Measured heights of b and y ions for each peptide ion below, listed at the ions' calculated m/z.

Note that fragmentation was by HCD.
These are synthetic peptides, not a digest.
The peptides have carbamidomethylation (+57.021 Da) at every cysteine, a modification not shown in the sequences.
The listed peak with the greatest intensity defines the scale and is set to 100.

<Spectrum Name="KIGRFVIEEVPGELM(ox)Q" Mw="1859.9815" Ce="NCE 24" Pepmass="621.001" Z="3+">
<mz>147.076 242.186 294.112 407.196 407.769 472.290 536.811 586.345 634.872 663.382 690.313 701.446 727.904 784.446 814.530 857.963 943.572 1072.615 1171.683</mz>
<intensity>31 1 26 6 2 3 14 59 3 6 14 1 90 100 2 58 1 4 16</intensity>
<annotation>"y1" "b2" "y2" "y3" "b7^2" "b8^2" "b9^2" "b10^2" "b11^2" "b12^2" "y6" "b6" "b13^2" "b14^2" "b7" "b15^2" "b8" "b9" "b10"</annotation>
</Spectrum>

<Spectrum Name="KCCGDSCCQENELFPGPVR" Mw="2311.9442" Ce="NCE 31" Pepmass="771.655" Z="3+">
<mz>175.119 186.124 263.161 289.133 311.110 336.695 354.626 371.240 428.262 434.641 449.164 506.185 514.656 525.314 578.686 621.212 643.207 672.383 700.228 708.244 764.750 785.467 821.292 868.275 914.509 1028.305 1028.552 1156.364 1157.595 1399.449 1528.492</mz>
<intensity>8 1 19 3 1 3 3 5 12 2 3 1 2 100 2 9 4 41 2 6 15 24 1 11 9 5 13 5 6 1 2</intensity>
<annotation>"y1" "y3^2" "y5^2" "b2" "b5^2" "y6^2" "b6^2" "y3" "y4" "b7^2" "b3" "b4" "b8^2" "y5" "b9^2" "b5" "b10^2" "y6" "b11^2" "b6" "b12^2" "y7" "b13^2" "b7" "y8" "b8" "y9" "b9" "y10" "b11" "b12"</annotation>
</Spectrum>

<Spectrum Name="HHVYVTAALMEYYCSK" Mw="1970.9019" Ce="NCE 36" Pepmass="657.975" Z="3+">
<mz>147.113 234.145 275.125 374.194 394.175 537.257 557.239 636.325 720.302 737.373 808.410 849.345 879.447 980.385</mz>
<intensity>100 56 26 28 93 25 67 25 84 23 29 37 75 23</intensity>
<annotation>"y1" "y2" "b2" "b3" "y3" "b4" "y4" "b5" "y5" "b6" "b7" "y6" "b8" "y7"</annotation>
</Spectrum>

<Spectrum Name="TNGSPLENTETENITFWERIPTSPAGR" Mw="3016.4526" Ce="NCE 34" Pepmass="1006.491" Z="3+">
<mz>175.119 216.098 303.178 400.230 477.778 635.339 685.363 708.873 759.397 798.447 815.939 872.960 937.481 954.548 988.005 1052.526 1103.050 1160.072 1215.582 1224.593 1281.135 1329.661</mz>
<intensity>50 20 8 23 10 16 61 23 36 23 11 50 62 10 41 66 56 100 24 87 39 55</intensity>
<annotation>"y1" "b2" "y3" "y4" "y9^2" "y11^2" "y7" "y12^2" "y13^2" "y8" "y14^2" "y15^2" "y16^2" "y9" "y17^2" "y18^2" "y19^2" "y20^2" "b21^2" "y21^2" "y22^2" "y23^2"</annotation>
</Spectrum>

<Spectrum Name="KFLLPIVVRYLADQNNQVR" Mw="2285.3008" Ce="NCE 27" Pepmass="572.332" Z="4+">
<mz>175.119 258.648 274.187 276.171 300.199 315.670 356.741 379.699 389.255 402.246 406.276 437.212 502.339 516.289 533.860 591.014 595.664 599.392 615.392 629.028 630.332 671.714 671.934 707.453 712.476 738.389 758.390 764.966 787.924 811.544 828.995 844.466 873.417 886.017 943.038</mz>
<intensity>46 8 43 6 28 10 7 10 9 53 10 10 100 87 13 5 13 44 38 7 92 10 81 86 48 20 11 98 41 9 41 6 4 19 5</intensity>
<annotation>"y1" "y4^2" "y2" "b2" "b5^2" "y5^2" "b6^2" "y6^2" "b3" "y3" "b7^2" "y7^2" "b4" "y4" "b9^2" "b15^3" "y15^3" "b5" "b10^2" "b16^3" "y5" "b17^3" "b11^2" "b12^2" "b6" "y12^2" "y6" "b13^2" "y13^2" "b7" "b14^2" "y14^2" "y7" "b15^2" "b16^2"</annotation>
</Spectrum>

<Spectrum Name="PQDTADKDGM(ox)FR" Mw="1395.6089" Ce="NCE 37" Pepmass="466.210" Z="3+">
<mz>175.119 226.119 322.187 341.146 385.187 442.193 442.700 469.223 478.219 513.230 526.244 528.743 586.256 628.257 641.271 769.366 884.393 955.430 1056.478</mz>
<intensity>32 100 29 43 13 15 9 7 10 13 55 12 8 17 79 18 17 9 4</intensity>
<annotation>"y1" "b2" "y2" "b3" "y6^2" "b4" "y7^2" "y3" "y8^2" "b5" "y4" "y9^2" "y10^2" "b6" "y5" "y6" "y7" "y8" "y9"</annotation>
</Spectrum>

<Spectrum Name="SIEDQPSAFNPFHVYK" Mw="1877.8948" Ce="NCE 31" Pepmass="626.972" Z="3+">
<mz>147.113 201.123 310.176 330.166 395.716 409.245 445.193 452.737 546.303 561.790 573.251 605.306 653.833 693.372 735.836 775.375 790.425 828.373 839.897 904.468 1051.536 1122.573 1209.605 1306.658</mz>
<intensity>22 65 27 10 8 12 6 4 20 5 5 9 100 9 3 4 71 3 9 33 33 21 23 43</intensity>
<annotation>"y1" "b2" "y2" "b3" "y6^2" "y3" "b4" "y7^2" "y4" "y9^2" "b5" "y10^2" "y11^2" "y5" "b13^2" "y13^2" "y6" "b8" "y14^2" "y7" "y8" "y9" "y10" "y11"</annotation>
</Spectrum>

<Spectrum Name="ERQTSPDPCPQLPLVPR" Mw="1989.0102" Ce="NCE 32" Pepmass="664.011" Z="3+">
<mz>175.119 272.172 286.151 291.192 347.734 350.175 371.240 407.688 414.210 456.215 460.290 484.324 515.257 536.230 581.377 584.756 588.832 602.289 648.786 694.461 699.342 705.328 814.369 822.520 911.422 919.572 1071.452 1079.603 1176.656 1296.564 1409.648</mz>
<intensity>4 14 2 11 1 1 5 2 2 5 20 5 5 4 100 1 4 19 3 24 1 3 90 9 6 86 24 3 3 3 2</intensity>
<annotation>"y1" "y2" "b2" "y5^2" "y6^2" "b6^2" "y3" "b7^2" "b3" "b8^2" "y8^2" "y4" "b4" "b9^2" "y5" "b10^2" "y10^2" "b5" "b11^2" "y6" "b6" "b12^2" "b7" "y7" "b8" "y8" "b9" "y9" "y10" "b11" "b12"</annotation>
</Spectrum>

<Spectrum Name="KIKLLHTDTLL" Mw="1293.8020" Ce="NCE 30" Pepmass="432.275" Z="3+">
<mz>132.102 242.186 245.186 367.258 417.782 475.295 483.365 525.819 582.361 596.449 733.508 1050.631</mz>
<intensity>100 7 3 3 4 33 3 83 43 3 6 3</intensity>
<annotation>"y1" "b2" "y2" "b6^2" "b7^2" "b8^2" "b4" "b9^2" "b10^2" "b5" "b6" "b9"</annotation>
</Spectrum>